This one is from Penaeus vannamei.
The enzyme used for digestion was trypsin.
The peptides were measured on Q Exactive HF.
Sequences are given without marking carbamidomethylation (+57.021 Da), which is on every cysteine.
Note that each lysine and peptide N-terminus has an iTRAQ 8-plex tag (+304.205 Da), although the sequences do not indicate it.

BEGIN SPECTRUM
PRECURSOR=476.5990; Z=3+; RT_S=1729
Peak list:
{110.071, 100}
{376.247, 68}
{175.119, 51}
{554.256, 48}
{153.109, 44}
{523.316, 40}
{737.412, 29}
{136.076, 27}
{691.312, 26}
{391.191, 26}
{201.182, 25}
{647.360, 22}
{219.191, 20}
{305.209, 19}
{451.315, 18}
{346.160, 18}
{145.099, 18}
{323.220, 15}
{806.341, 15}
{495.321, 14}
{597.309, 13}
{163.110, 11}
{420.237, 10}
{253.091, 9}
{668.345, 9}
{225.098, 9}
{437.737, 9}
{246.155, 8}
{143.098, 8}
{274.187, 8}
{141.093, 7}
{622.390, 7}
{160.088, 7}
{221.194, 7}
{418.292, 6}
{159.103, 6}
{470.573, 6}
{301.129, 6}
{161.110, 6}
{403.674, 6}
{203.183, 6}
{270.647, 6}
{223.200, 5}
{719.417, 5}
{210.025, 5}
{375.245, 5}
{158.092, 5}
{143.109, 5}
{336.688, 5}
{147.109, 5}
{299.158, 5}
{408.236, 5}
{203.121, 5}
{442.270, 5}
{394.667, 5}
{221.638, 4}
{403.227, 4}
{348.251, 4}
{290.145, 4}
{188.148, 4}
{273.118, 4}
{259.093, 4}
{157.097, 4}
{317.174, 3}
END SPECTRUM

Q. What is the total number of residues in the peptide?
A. 11 residues long.

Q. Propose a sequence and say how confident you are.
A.
1) LGGDLAGHEVR	secure

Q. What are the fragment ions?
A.
Imm-H	110.07
y1-NH3	158.09
y1	175.12
y4++	270.65
y2	274.19
y5++	299.16
tag ion	305.21
y3	403.23
b1	418.29
y5	597.31
b4	647.36
y6	668.35
Probably co-isolated: AFVDHYTDR, charge 3, m/z 476.58; its peaks: y2 290.15, y3 391.19, b2 523.32, y4 554.26, y5 691.31, b4 737.41, y6 806.34